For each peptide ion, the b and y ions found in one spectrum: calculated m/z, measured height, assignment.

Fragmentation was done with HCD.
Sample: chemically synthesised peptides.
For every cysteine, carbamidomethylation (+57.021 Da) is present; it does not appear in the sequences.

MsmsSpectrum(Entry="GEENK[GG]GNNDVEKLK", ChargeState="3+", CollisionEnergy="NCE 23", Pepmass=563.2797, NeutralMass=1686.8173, peaks=[(147.1128, 6, "y(1)"), (187.0713, 51, "b(2)"), (260.1969, 4, "y(2)"), (308.7050, 4, "y(5)²⁺"), (316.1139, 8, "b(3)"), (366.2185, 2, "y(6)²⁺"), (388.2918, 6, "y(3)"), (422.1832, 3, "b(7)²⁺"), (423.2400, 7, "y(7)²⁺"), (430.1569, 4, "b(4)"), (479.2047, 5, "b(8)²⁺"), (480.2614, 5, "y(8)²⁺"), (508.7722, 33, "y(9)²⁺"), (517.3344, 17, "y(4)"), (536.7181, 15, "b(9)²⁺"), (586.2523, 3, "b(10)²⁺"), (616.4028, 15, "y(5)"), (629.8411, 18, "y(10)²⁺"), (650.7736, 2, "b(11)²⁺"), (672.2947, 10, "b(5)"), (686.8626, 37, "y(11)²⁺"), (714.8211, 2, "b(12)²⁺"), (729.3162, 2, "b(6)"), (731.4298, 7, "y(6)"), (751.3839, 100, "y(12)²⁺"), (771.3632, 6, "b(13)²⁺"), (815.9052, 2, "y(13)²⁺"), (843.3591, 3, "b(7)"), (845.4727, 4, "y(7)"), (1016.5371, 1, "y(9)"), (1072.4290, 2, "b(9)")])

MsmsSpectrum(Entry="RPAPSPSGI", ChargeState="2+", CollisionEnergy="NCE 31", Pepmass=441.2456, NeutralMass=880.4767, peaks=[(132.1019, 27, "y(1)"), (189.1234, 34, "y(2)"), (254.1611, 17, "b(2)"), (276.1554, 4, "y(3)"), (325.1983, 12, "b(3)"), (347.1876, 1, "b(7)²⁺"), (373.2082, 22, "y(4)"), (375.6983, 1, "b(8)²⁺"), (422.2510, 2, "b(4)"), (460.2402, 2, "y(5)"), (509.2831, 100, "b(5)"), (557.2930, 2, "y(6)"), (606.3358, 1, "b(6)"), (628.3301, 1, "y(7)"), (693.3679, 46, "b(7)"), (750.3893, 58, "b(8)")])

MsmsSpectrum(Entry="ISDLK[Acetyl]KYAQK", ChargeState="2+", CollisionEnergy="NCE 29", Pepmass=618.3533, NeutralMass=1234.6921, peaks=[(147.1128, 72, "y(1)"), (201.1234, 28, "b(2)"), (275.1714, 7, "y(2)"), (316.1503, 32, "b(3)"), (346.2085, 19, "y(3)"), (429.2344, 5, "b(4)"), (460.7818, 20, "y(7)²⁺"), (509.2718, 26, "y(4)"), (518.2953, 44, "y(8)²⁺"), (561.8113, 100, "y(9)²⁺"), (599.3399, 6, "b(5)"), (637.3668, 35, "y(5)"), (807.4723, 38, "y(6)"), (890.4982, 7, "b(7)"), (920.5564, 10, "y(7)"), (961.5353, 9, "b(8)"), (1035.5834, 31, "y(8)"), (1089.5939, 17, "b(9)"), (1122.6154, 26, "y(9)")])

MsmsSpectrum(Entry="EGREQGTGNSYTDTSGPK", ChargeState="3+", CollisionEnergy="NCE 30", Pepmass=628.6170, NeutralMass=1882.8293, peaks=[(147.1128, 2, "y(1)"), (244.1656, 6, "y(2)"), (301.1870, 8, "y(3)"), (329.1512, 1, "b(6)²⁺"), (388.2191, 6, "y(4)"), (408.1858, 3, "b(8)²⁺"), (434.7060, 4, "y(8)²⁺"), (465.2072, 5, "b(9)²⁺"), (472.2150, 3, "b(4)"), (489.2667, 16, "y(5)"), (508.7232, 12, "b(10)²⁺"), (600.2736, 9, "b(5)"), (604.2937, 27, "y(6)"), (657.2951, 9, "b(6)"), (705.3414, 100, "y(7)"), (758.3428, 13, "b(7)"), (815.3642, 16, "b(8)"), (868.4047, 40, "y(8)"), (929.4072, 12, "b(9)"), (955.4367, 26, "y(9)"), (1016.4391, 9, "b(10)"), (1069.4796, 6, "y(10)"), (1126.5011, 5, "y(11)"), (1179.5026, 1, "b(11)")])

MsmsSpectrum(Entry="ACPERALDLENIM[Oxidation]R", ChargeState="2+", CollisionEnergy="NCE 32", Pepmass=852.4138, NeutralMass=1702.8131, peaks=[(175.1190, 25, "y(1)"), (791.4080, 50, "y(6)"), (913.4196, 100, "b(8)"), (1155.5463, 25, "b(10)")])

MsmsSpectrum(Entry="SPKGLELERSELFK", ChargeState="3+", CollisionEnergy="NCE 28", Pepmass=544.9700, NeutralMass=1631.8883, peaks=[(147.1128, 25, "y(1)"), (157.0972, 25, "b(3)²⁺"), (185.0921, 25, "b(2)"), (511.2875, 12, "y(8)²⁺"), (613.8224, 25, "b(11)²⁺"), (660.8615, 100, "y(11)²⁺"), (670.3644, 50, "b(12)²⁺"), (724.9090, 62, "y(12)²⁺"), (725.4192, 50, "b(7)"), (743.8986, 38, "b(13)²⁺")])